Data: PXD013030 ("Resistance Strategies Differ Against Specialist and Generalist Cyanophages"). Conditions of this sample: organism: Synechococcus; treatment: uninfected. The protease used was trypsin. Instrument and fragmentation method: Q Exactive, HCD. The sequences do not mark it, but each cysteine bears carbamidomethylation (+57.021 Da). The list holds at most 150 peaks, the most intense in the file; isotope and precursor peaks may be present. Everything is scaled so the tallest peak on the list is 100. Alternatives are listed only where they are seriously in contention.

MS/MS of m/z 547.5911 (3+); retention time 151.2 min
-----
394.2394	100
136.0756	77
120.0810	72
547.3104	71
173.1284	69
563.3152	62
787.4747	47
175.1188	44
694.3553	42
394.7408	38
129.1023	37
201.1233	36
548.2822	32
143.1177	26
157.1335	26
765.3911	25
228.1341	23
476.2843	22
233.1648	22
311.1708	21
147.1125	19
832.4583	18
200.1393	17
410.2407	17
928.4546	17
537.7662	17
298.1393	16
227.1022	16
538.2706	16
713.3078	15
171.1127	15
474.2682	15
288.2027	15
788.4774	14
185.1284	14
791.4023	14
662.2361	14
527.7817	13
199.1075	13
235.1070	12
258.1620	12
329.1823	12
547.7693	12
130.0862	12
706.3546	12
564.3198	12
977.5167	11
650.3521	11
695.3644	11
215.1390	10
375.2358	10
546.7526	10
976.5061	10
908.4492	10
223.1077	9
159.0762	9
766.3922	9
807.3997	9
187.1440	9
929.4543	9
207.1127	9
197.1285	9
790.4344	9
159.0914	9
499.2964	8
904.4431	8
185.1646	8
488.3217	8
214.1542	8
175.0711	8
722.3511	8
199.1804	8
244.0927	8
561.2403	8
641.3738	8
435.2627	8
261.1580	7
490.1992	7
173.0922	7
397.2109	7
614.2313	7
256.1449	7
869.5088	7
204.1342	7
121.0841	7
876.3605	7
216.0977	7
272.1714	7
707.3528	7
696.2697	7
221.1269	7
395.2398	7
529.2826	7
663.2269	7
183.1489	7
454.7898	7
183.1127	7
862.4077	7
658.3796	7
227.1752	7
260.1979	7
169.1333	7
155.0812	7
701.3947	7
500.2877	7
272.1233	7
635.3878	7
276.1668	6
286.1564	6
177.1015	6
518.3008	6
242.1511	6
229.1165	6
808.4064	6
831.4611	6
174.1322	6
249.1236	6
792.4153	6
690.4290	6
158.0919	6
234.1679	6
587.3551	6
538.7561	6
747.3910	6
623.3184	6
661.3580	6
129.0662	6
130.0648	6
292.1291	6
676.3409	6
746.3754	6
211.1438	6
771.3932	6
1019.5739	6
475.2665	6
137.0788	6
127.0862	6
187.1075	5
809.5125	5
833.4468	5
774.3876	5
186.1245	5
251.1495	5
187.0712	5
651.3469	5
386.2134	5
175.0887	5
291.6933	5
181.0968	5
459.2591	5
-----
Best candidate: DSNPEAVYAMSSTLR
ID confidence: 99%
Lower-ranked matches: none
Modifications: none; Molecular formula: C68H109N19O26S; Calculated mass: 1639.7512 Da; Precursor mass error: +0.2 ppm; Matched intensity: 21%; Observed mass: 1639.751 Da
Assignments: 136.0756: imm Y, 563.3152: y5, 175.1188: y1, 694.3553: y6, 765.3911: y7, 476.2843: y4, 928.4546: y8, 298.1393: internal PEA, 713.3078: b7, 288.2027: y2, 564.3198: y5 iso1, 695.3644: y6 iso1, 766.3922: y7 iso1, 929.4543: y8 iso1, 175.0711: a2, 397.2109: internal PEAV, 158.0919: y1-NH3, 676.3409: y6-H2O, 137.0788: imm Y iso1, 186.1245: y3-H2O(2+), 459.2591: y4-NH3